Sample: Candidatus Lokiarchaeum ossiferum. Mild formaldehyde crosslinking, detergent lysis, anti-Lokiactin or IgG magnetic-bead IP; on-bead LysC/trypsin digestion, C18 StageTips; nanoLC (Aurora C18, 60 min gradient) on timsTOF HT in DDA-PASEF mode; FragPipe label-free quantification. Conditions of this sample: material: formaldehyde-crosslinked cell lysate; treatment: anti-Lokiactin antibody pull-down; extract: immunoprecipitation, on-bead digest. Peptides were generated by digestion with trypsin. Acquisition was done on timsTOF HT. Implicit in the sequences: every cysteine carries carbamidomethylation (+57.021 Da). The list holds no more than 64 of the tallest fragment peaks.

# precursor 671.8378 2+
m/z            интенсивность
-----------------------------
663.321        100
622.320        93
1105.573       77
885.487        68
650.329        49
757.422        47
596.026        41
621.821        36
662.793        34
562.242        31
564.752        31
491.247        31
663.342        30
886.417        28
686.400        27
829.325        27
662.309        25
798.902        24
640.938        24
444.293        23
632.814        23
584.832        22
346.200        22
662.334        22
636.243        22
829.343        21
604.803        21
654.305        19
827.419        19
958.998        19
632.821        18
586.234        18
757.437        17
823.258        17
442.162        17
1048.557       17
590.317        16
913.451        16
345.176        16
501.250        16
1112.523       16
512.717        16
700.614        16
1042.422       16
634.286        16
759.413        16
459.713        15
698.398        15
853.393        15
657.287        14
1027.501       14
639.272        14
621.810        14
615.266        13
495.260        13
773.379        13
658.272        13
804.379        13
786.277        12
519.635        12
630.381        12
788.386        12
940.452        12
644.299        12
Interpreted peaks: 444.29 [y4], 686.40 [y7], 757.44 [y8], 885.49 [y9], 1048.56 [y10], 1105.57 [y11], 621.82 [y12(2+)], 586.23 [b5], 657.29 [b6], 639.27 [b6-H2O], 663.32 [parent-NH3(2+)]
Likeliest peptide: [Carbamyl]-GHGYQAGNAIVGR
Confidence: 75%